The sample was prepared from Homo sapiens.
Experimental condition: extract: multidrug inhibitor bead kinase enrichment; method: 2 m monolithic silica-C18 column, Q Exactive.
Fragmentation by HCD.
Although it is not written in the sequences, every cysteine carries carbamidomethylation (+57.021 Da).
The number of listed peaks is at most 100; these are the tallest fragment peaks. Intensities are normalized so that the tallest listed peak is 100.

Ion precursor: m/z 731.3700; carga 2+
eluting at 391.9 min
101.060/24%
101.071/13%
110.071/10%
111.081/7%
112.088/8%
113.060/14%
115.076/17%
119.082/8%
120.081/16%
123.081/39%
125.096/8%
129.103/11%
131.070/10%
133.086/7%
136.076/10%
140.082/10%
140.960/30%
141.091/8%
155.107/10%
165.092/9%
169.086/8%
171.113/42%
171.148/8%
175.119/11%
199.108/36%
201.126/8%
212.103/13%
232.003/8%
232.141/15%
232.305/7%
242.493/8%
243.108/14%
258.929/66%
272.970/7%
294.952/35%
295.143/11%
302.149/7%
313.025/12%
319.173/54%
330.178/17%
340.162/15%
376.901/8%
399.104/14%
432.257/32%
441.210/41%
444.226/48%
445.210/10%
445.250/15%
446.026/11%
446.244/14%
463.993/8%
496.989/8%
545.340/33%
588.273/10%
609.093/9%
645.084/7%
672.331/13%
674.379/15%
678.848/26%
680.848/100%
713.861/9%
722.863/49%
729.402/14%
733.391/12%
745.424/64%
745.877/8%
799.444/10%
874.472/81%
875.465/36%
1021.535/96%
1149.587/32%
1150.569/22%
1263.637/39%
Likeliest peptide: TPNQFEAELLSGR
Reliability: confident
Other candidates: -
Chemical formula: C63H100N18O22
Calculated monoisotopic mass: 1460.7260 Da
Error: -0.3 ppm
Share of listed intensity explained: 55%
Bonds covered: 12 of 12
Source protein: Pyridoxal kinase (PDXK, O00764)
Protein's organism: Homo sapiens
Precursor neutral mass: 1460.725 Da
Order not shown by the fragments: none
What each peak is: {"101.071": "Imm-Q", "112.088": "Imm-R-NH3", "120.081": "Imm-F", "171.113": "a2", "175.119": "y1", "199.108": "b2", "201.126": "int. LS", "212.103": "int. PN", "232.141": "y2", "243.108": "int. NQ", "295.143": "b3-H2O", "302.149": "y3-NH3", "319.173": "y3", "340.162": "int. PNQ", "432.257": "y4", "441.210": "b4", "545.340": "y5", "588.273": "b5", "672.331": "y12-NH3++", "674.379": "y6", "680.848": "y12++", "722.863": "p-NH3++", "745.424": "y7", "874.472": "y8", "1021.535": "y9", "1149.587": "y10", "1263.637": "y11"}